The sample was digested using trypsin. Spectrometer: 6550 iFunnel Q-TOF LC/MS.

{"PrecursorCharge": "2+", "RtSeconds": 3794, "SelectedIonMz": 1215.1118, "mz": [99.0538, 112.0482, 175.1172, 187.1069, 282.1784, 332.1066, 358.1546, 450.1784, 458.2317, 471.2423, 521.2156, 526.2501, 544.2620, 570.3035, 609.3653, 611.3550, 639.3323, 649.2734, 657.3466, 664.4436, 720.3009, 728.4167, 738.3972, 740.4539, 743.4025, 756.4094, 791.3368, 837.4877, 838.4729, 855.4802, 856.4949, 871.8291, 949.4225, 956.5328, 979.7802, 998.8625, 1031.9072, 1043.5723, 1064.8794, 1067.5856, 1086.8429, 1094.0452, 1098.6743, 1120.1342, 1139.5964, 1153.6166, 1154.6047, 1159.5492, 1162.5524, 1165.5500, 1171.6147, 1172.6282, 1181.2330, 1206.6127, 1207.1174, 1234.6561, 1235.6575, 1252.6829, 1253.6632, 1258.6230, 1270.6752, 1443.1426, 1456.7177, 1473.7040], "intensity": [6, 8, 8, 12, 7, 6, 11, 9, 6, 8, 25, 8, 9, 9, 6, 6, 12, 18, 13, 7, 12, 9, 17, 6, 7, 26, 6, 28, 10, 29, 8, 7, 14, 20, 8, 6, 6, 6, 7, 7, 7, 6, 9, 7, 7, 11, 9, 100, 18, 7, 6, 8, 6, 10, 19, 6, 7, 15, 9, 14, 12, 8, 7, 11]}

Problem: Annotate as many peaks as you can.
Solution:
1159.5492  y11
855.4802  b8
837.4877  b8-H2O
756.4094  b7
521.2156  y4
956.5328  b9
1207.1174  parent-NH3²⁺ iso1
649.2734  y5
738.3972  b7-H2O
1252.6829  b12-H2O
949.4225  y9
1258.6230  y12
657.3466  b6
639.3323  b6-H2O
187.1069  b2
1270.6752  b12
720.3009  y6
1153.6166  b11-H2O
1473.7040  y14
1206.6127  parent-NH3²⁺
1253.6632  b12-NH3
544.2620  b5
1154.6047  b11-NH3
728.4167  a7
450.1784  y3
471.2423  internal LDEL
1172.6282  b11 iso1
175.1172  y1
526.2501  b5-H2O
282.1784  b3-H2O
1171.6147  b11
791.3368  y7

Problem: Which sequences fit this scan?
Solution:
1. SVLDELVVTNTVPLSAAAQAC(cam)DR (99%)

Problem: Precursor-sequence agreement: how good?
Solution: The expected m/z is 1215.1207, making the error -7.3 ppm.